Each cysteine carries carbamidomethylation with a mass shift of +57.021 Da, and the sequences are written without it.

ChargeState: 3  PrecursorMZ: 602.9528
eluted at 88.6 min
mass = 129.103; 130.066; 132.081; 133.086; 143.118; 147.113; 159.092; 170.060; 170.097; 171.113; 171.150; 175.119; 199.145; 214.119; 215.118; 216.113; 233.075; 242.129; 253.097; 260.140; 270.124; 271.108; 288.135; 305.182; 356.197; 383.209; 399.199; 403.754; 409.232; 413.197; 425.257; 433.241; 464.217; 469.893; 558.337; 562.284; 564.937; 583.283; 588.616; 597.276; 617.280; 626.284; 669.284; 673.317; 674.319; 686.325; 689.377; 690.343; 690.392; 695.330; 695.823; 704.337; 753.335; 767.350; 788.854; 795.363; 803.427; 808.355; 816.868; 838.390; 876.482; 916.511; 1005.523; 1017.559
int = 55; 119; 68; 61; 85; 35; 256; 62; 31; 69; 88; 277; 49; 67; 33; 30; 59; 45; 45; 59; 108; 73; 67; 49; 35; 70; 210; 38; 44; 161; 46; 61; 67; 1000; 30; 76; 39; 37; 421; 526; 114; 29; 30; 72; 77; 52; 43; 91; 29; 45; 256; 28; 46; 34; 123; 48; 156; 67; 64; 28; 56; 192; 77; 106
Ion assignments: 175.119 is y1+; 214.119 is b2+; 413.197 is y6++; 564.937 is y14+++; 583.283 is internal-PDRVD; 597.276 is precursor-NH3+++; 669.284 is y5+; 695.330 is y11-H2O++; 695.823 is y11-NH3++; 704.337 is y11++; 753.335 is y12-NH3++; 788.854 is y13-NH3++; 808.355 is y6-NH3+; 816.868 is b14++; 838.390 is y14-NH3++
Peptide matches:
  (+43.01)-AVADPDRVDRESYDR: doubtful

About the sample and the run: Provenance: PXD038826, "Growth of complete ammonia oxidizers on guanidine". Derived from Candidatus Nitrospira inopinata. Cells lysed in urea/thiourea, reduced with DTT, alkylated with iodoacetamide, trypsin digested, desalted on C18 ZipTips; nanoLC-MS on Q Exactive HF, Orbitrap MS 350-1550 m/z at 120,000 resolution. The sample was digested using trypsin. Instrument: Q Exactive HF (fragmentation by HCD).